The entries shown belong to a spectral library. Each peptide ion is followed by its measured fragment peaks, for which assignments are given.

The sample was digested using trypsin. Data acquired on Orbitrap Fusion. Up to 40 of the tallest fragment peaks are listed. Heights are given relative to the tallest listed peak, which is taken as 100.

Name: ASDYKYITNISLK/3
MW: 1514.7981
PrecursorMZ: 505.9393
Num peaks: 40
129.102 100 y1-H2O
130.086 17 y1-NH3
131.081 22 a2
136.075 47 immonium Y
147.113 31 y1
159.076 28 b2
173.129 13 internal-IS-CO
173.463 14
175.119 15
178.086 44
179.037 12
185.165 20
201.123 17 internal-IS
256.093 10 b3-H2O
291.170 28
292.167 14 internal-YK
347.230 29 y3
403.217 14
434.192 11
460.314 12 y4
464.229 12
540.328 32 y9(2+)
574.357 35 y5
577.310 20
600.384 13
602.389 17
621.860 23 y10(2+)
642.315 12
659.347 15
675.405 60 y6
679.372 36 y11(2+)
692.341 74
722.888 57 y12(2+)
728.331 25 b6
772.432 11
788.489 34 y7
800.447 26
805.424 19
951.551 68 y8
1079.638 11 y9
P(correct): 99%